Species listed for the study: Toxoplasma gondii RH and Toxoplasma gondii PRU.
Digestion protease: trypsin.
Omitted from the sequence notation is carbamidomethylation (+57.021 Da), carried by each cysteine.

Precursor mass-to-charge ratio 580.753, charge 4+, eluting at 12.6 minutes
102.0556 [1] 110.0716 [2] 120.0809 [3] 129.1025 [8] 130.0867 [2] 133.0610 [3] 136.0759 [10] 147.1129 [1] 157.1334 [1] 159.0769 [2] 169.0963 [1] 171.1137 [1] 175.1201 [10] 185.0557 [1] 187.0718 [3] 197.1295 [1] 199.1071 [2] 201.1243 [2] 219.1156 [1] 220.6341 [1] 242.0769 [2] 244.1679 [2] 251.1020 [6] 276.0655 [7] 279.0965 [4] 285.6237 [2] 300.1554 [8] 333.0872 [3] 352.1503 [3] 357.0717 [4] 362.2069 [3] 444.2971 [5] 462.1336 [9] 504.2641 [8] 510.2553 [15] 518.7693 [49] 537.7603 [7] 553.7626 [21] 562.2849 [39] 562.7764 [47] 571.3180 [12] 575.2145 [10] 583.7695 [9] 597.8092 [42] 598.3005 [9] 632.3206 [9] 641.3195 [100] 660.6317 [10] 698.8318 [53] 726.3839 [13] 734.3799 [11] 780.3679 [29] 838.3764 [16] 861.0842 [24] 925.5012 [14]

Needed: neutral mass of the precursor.
In daltons, 2318.983, from (m/z − 1.00728) × 4.

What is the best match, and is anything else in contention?
DCGELADYDSASPSESRHPAR (very strong, 99%)

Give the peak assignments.
mz,ion
641.3195,y12(2+)
698.8318,y13(2+)
518.7693,y9(2+)
597.8092,y11(2+)
562.2849,y10(2+)
780.3679,y14(2+)
510.2553,y9-NH3(2+)
175.1201,y1
136.0759,imm. Y
575.2145,b5
462.1336,b4
632.3206,y12-H2O(2+)
300.1554,int(GEL)
276.0655,b2
251.1020,int(DY-CO)
279.0965,int(DY)
362.2069,y6(2+)
333.0872,b3
187.0718,int(GE)
110.0716,imm. H
159.0769,int(SA)
102.0556,imm. E
169.0963,int(PA)

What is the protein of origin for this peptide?
P-type Ca(2+) transporter (BN1205_025160, B6KJD0, Toxoplasma gondii), residues 620 to 640.

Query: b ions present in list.
b2, b3, b4 and b5.

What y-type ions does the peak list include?
y1, y6, y9, y10, y11, y12, y13 and y14.

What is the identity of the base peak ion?
The peak at m/z 641.3195 belongs to y12(2+), i.e. the last 12 residues (SASPSESRHPAR), charge 2+.